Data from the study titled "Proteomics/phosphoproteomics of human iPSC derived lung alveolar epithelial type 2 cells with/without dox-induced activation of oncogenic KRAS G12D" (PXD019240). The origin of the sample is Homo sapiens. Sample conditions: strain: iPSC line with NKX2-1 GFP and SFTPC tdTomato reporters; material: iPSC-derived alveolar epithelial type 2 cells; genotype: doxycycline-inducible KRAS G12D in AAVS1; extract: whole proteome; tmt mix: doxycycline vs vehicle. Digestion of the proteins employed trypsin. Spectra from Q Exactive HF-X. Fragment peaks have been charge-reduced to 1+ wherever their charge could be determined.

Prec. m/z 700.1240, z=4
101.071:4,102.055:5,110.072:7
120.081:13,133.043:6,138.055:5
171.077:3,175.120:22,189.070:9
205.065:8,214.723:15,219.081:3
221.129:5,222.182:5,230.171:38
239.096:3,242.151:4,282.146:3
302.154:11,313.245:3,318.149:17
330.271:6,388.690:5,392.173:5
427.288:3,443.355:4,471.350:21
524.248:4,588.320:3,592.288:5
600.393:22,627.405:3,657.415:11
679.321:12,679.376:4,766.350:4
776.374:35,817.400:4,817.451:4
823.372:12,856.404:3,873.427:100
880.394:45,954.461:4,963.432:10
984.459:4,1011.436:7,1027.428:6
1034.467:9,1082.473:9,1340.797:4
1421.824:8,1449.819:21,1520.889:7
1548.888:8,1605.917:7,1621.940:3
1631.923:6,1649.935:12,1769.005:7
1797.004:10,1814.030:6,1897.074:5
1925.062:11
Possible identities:
1. K(tmt)LEGC(cam)TSSK(tmt)VTFQPPSSIGC(cam)R, probability 98%
PTMs: a TMT 6/10/11-plex tag on K1, carbamidomethylation on C5, a TMT 6/10/11-plex tag on K9 and carbamidomethylation on C20 | Theoretical neutral mass: 2796.4668 Da | Share of listed intensity explained: 64% | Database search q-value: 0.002 | Protein: Shootin-1 (SHTN1, A0MZ66) | Residues: 546-566 | Species: Homo sapiens | Stretches of unproven order: K1-L2, T6-K9, S17-I18, G19-C20
Fragment annotation:
101.071:4 Imm-Q,102.055:5 Imm-E,110.072:7 n/a
120.081:13 Imm-F,133.043:6 Imm-C(cam),138.055:5 n/a
171.077:3 n/a,175.120:22 y1,189.070:9 n/a
205.065:8 n/a,214.723:15 n/a,219.081:3 n/a
221.129:5 n/a,222.182:5 n/a,230.171:38 cleaved tag
239.096:3 n/a,242.151:4 n/a,282.146:3 int PPS
302.154:11 n/a,313.245:3 n/a,318.149:17 n/a
330.271:6 a1,388.690:5 y7 2+,392.173:5 y3
427.288:3 n/a,443.355:4 a2,471.350:21 b2
524.248:4 n/a,588.320:3 n/a,592.288:5 y5
600.393:22 b3,627.405:3 n/a,657.415:11 b4
679.321:12 y6,679.376:4 n/a,766.350:4 n/a
776.374:35 y7,817.400:4 n/a,817.451:4 b5
823.372:12 n/a,856.404:3 y8-NH3,873.427:100 y8
880.394:45 n/a,954.461:4 n/a,963.432:10 n/a
984.459:4 y9-NH3,1011.436:7 n/a,1027.428:6 n/a
1034.467:9 n/a,1082.473:9 n/a,1340.797:4 n/a
1421.824:8 a9,1449.819:21 b9,1520.889:7 a10
1548.888:8 b10,1605.917:7 n/a,1621.940:3 a11
1631.923:6 b11-H2O,1649.935:12 b11,1769.005:7 a12
1797.004:10 b12,1814.030:6 n/a,1897.074:5 a13
1925.062:11 b13